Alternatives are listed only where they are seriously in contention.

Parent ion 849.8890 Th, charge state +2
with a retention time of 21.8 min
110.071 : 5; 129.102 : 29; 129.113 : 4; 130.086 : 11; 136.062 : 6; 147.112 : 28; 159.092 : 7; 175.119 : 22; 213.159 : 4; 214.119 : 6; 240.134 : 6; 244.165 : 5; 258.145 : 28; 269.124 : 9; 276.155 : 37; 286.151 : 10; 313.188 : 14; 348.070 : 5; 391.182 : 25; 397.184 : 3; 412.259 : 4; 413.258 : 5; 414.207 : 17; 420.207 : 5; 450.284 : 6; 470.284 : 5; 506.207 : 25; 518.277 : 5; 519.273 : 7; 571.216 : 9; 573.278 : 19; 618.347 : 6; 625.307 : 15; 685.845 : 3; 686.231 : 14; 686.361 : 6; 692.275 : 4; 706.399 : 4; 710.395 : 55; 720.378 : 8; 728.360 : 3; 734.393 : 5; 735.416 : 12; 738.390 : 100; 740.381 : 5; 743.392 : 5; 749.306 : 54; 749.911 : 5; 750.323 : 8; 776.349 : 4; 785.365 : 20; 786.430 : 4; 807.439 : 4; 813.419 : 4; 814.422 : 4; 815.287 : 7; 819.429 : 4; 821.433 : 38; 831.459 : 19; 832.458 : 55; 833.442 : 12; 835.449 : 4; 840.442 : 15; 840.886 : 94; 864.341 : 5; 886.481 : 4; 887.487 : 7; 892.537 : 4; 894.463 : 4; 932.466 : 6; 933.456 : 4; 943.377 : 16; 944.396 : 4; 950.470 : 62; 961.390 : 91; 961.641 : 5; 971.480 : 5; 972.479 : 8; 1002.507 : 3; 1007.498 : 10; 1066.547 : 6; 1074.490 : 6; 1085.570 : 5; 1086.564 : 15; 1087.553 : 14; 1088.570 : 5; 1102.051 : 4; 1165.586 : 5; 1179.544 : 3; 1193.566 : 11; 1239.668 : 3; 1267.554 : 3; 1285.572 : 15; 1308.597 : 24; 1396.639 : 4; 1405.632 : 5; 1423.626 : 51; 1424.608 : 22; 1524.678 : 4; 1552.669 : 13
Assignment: ERQPNIPDGWDDEK (prob. 99%)
Precursor error: -0.6 ppm
Share of listed intensity explained: 64%
Backbone bonds with an ion: 12 of 13
Measured neutral mass: 1697.763 Da
Assignments:
738.39: b6+
840.89: precursor-H2O++
961.39: y8+
950.47: b8+
710.40: a6+
749.31: y6+
1423.63: b12+
276.16: y2+
129.10: y1-H2O+
258.15: y2-H2O+
147.11: y1+
391.18: y3+
506.21: y4+
1308.60: b11+
785.37: y13++
414.21: b3+
943.38: y8-H2O+
1285.57: y11+
625.31: b5+
1552.67: b13+
1193.57: b10+
130.09: y1-NH3+
1007.50: b9+
286.15: b2+
269.12: b2-NH3+
571.22: int PDGWD
720.38: b6-H2O+
159.09: imm. W
1074.49: y9+
932.47: b8-H2O+
1405.63: b12-H2O+
864.34: y7+
835.45: b7+
1524.68: a13+
129.11: imm. R
933.46: b8-NH3+
397.18: b3-NH3+
1267.55: y11-H2O+

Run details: Sample source (organism): Akkermansia muciniphila ATCC BAA-835. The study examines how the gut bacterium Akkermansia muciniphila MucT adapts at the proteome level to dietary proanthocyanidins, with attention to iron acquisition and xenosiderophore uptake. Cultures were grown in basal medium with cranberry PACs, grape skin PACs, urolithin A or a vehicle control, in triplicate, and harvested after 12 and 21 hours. Experimental condition: strain: MucT (ATCC BAA-835); material: cells; medium: basal medium; treatment: vehicle control; time: 21 h. Digested with trypsin. The fragmentation method was HCD, and the measurements were made on Orbitrap Exploris 480.